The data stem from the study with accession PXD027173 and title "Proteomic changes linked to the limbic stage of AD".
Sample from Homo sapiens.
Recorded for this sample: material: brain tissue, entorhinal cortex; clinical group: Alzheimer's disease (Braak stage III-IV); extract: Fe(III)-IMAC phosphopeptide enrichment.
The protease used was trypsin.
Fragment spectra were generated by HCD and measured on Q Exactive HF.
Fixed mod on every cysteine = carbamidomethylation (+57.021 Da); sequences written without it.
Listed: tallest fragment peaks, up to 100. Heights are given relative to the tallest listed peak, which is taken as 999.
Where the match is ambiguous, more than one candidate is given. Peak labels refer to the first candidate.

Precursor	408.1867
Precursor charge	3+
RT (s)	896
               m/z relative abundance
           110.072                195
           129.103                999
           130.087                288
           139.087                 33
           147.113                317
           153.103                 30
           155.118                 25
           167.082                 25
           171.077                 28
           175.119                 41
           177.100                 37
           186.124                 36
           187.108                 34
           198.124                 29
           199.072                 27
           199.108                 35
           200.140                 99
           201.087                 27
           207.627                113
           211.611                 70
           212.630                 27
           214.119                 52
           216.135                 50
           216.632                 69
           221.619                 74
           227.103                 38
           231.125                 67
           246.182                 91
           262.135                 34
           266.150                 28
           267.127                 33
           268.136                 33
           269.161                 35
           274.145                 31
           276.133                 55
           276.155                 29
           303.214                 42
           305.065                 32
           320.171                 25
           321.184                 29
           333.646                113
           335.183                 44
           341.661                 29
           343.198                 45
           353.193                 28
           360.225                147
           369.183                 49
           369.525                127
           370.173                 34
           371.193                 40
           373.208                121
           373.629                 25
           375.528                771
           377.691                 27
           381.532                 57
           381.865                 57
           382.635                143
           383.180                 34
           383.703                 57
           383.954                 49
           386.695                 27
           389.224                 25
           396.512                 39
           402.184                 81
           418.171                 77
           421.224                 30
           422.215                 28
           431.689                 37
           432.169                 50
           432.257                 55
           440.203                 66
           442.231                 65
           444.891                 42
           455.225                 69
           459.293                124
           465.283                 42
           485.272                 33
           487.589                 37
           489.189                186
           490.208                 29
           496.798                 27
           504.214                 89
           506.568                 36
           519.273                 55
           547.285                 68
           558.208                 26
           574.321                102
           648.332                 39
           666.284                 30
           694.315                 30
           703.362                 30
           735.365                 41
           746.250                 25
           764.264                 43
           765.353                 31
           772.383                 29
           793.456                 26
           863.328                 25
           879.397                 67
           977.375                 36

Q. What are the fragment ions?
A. 147.113 -> y1 +K, 246.182 -> y2 +V, 360.225 -> y3 +N, 459.293 -> y4 +V, 574.321 -> y5 +D, 703.362 -> y6 +E, 504.214 -> y8^2 +HS(ph), 216.135 -> b2 +SK, 353.193 -> b3 +H, 177.100 -> b3^2, 764.264 -> b6 +S(ph)ED, 382.635 -> b6^2, 863.328 -> b7 +V, 432.169 -> b7^2, 977.375 -> b8 +N, 489.189 -> b8^2, 129.103 -> y1-18, 130.087 -> y1-17, 343.198 -> y3-17, 772.383 -> y7-98, 386.695 -> y7-98^2, 455.225 -> y8-98^2, 519.273 -> y9-98^2, 198.124 -> b2-18, 199.108 -> b2-17, 335.183 -> b3-18, 422.215 -> b4-98, 211.611 -> b4-98^2, 276.133 -> b5-98^2, 666.284 -> b6-98, 746.250 -> b6-18, 333.646 -> b6-98^2, 373.629 -> b6-18^2, 765.353 -> b7-98, 383.180 -> b7-98^2, 879.397 -> b8-98, 440.203 -> b8-98^2, 375.528 -> parent-98^3, 402.184 -> parent-18^3, 186.124 -> internal VN-28, 214.119 -> internal VN, 305.065 -> internal HS(ph), 110.072 -> immonium H

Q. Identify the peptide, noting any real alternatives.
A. SKHS(ph)EDVNVK - confident, 99%

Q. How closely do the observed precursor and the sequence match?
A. We calculate m/z 408.1870, so the error is -0.7 ppm.

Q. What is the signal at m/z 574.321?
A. The peak at m/z 574.321 belongs to y5, i.e. the last 5 residues (DVNVK), charge 1+.